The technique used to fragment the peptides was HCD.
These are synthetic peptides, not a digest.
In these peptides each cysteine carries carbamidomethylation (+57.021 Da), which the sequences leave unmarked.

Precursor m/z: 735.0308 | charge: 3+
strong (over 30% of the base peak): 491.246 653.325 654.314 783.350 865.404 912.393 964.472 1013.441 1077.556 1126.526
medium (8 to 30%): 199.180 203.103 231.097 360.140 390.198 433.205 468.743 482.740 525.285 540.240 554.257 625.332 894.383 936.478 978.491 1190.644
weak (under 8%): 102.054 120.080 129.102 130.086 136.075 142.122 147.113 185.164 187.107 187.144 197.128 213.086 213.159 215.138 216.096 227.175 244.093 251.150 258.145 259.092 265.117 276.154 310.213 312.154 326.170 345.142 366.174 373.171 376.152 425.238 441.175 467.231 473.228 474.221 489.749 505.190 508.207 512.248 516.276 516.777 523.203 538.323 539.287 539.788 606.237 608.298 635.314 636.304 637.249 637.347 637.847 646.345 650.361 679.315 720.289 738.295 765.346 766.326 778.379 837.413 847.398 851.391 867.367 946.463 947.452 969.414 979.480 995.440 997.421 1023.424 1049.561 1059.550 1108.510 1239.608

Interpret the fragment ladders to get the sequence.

The 3+ precursor at m/z 735.0308 corresponds to a neutral mass of 2202.071 Da.

In the y series, reading runs from the C-terminus and begins at water plus a proton (19.018):
y1 147.113: +128.095 = K
y2 276.154: +129.041 = E
y3 390.198: +114.044 = N
y4 491.246: +101.048 = T
y5 654.314: +163.068 = Y
y6 783.350: +129.036 = E
y7 912.393: +129.043 = E
y8 1013.441: +101.048 = T
y9 1126.526: +113.085 = L/I
y10 1239.608: +113.082 = L/I
Delta mass, final y ion to intact peptide (MH+): 963.47 = a stretch of undetermined residues

b series from the N-terminal end, starting value H+ (1.007):
b2 187.107: +186.100 = a gap that fits S + V (order open)
b? 540.240: +353.133 = a stretch of undetermined residues
b? 653.325: +113.085 = L/I
b? 865.404: +212.079 = a gap that fits D + P (order open)
b? 964.472: +99.068 = V
b? 1077.556: +113.084 = L/I
b? 1190.644: +113.088 = L/I

Reading, N- to C-terminus: (186.100 Da)(353.133 Da)L(212.079 Da)VLLTEEYTNEK (unresolved stretches are given as masses). Read L as L or I.

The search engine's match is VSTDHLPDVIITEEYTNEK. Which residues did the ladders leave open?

186.100: VS, 186.100 by calculation
353.133: TDH, 353.134 by calculation
212.079: PD, 212.080 by calculation
Peptide mass: 2202.069 Da (calculated).

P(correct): 99%
What each peak is:
y1 +K 147.113
y2 +E 276.154
y3 +N 390.198
y4 +T 491.246
y5 +Y 654.314
y6 +E 783.350
y7 +E 912.393
y8 +T 1013.441
y9 +I 1126.526
y10 +I 1239.608
b2 +VS 187.107
b5 +TDH 540.240
b6 +L 653.325
b8 +PD 865.404
b8(2+) 433.205
b9 +V 964.472
b9(2+) 482.740
b10 +I 1077.556
b10(2+) 539.287
b11 +I 1190.644
b12(2+) +T 646.345
y1-H2O 129.102
y1-NH3 130.086
y2-H2O 258.145
y3-NH3 373.171
y4-NH3 474.221
y5-H2O 636.304
y6-H2O 765.346
y6-NH3 766.326
y7-H2O 894.383
y8-H2O 995.440
y9-H2O 1108.510
b6-H2O 635.314
b8-H2O 847.398
b9-H2O 946.463
b10-H2O 1059.550
b12-H2O(2+) 637.347
a5 512.248
a6 625.332
a8 837.413
a9 936.478
a10 1049.561
int. VI-CO 185.164
int. IT-CO 187.144
int. IT-H2O 197.128
int. II-CO 199.180
int. TE-CO 203.103
int. PD 213.086
int. VI 213.159
int. IT 215.138
int. TN 216.096
int. II 227.175
int. TE 231.097
int. NE 244.093
int. HL 251.150
int. EE 259.092
int. YT 265.117
int. PDV 312.154
int. LPD 326.170
int. TNE 345.142
int. TEE 360.140
int. DHL 366.174
int. LPDV 425.238
int. STDH 441.175
int. EYTN 508.207
int. TEEY 523.203
int. PDVII 538.323
immonium E 102.054
immonium Y 136.075
b10(2+) iso1 539.788
b12-H2O(2+) iso1 637.847